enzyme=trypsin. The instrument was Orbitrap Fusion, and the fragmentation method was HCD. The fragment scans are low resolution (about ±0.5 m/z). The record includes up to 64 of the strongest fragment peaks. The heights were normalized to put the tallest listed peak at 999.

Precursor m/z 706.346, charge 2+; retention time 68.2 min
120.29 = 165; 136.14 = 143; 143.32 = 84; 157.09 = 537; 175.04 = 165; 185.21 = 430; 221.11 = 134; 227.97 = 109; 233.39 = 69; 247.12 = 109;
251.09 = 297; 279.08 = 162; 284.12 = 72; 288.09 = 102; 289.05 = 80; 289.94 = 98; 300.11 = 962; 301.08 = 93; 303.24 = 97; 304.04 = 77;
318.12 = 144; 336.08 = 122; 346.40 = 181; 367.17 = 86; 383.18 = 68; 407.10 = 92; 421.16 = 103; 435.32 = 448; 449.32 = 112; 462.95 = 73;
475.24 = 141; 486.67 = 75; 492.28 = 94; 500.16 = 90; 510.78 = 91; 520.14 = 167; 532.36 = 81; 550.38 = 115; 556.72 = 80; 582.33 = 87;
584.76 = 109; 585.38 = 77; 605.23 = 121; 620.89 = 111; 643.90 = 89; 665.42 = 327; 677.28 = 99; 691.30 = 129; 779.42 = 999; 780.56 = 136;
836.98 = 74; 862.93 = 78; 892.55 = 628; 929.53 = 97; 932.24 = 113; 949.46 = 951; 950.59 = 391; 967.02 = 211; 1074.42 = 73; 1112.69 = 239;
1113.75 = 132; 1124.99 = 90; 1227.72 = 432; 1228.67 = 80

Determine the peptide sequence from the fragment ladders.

Precursor (2+) at m/z 706.346: neutral mass 1410.677 Da.

y-ion series, C-terminus onward, starting at 19.018 (water plus a proton):
y1 175.04: +156.02 = R
y2 288.09: +113.05 = L/I
y3 435.32: +147.23 = F
y4 550.38: +115.06 = D
y5 665.42: +115.04 = D
y6 779.42: +114.00 = N
y7 892.55: +113.13 = L/I
y8 949.46: +56.91 = G
y9 1112.69: +163.23 = Y
y10 1227.72: +115.03 = D
From the end of the y ladder to the whole peptide (MH+): 183.96 = a gap (could be A + L/I, or P + S, in either order)

Stepping through the b ions from the N-terminus, beginning from a proton (1.007):
b2 185.21: +184.20 = a gap (could be A + L/I, or P + S, in either order)
b3 300.11: +114.90 = D
b5 520.14: +220.03 = a gap (could be G + Y, in either order)

So far the sequence reads [184.20 Da]DYGLNDDFLR, with masses in place of the unread parts. I and L are not distinguished.

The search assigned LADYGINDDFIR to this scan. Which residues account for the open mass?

LA accounts for the 184.20 gap (calc. 184.121).
Whole peptide: calculated 1410.678 Da, measured 1410.677.

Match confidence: confident, 99%
Fragment matches: 175.04 is y1, 288.09 is y2, 435.32 is y3, 550.38 is y4, 665.42 is y5, 779.42 is y6, 892.55 is y7, 949.46 is y8, 475.24 is y8(2+), 1112.69 is y9, 556.72 is y9(2+), 1227.72 is y10, 185.21 is b2, 300.11 is b3, 520.14 is b5, 532.36 is y4-H2O, 157.09 is a2, 492.28 is a5, 120.29 is immonium F, 136.14 is immonium Y, 780.56 is y6 13C, 950.59 is y8 13C, 1113.75 is y9 13C, 1228.67 is y10 13C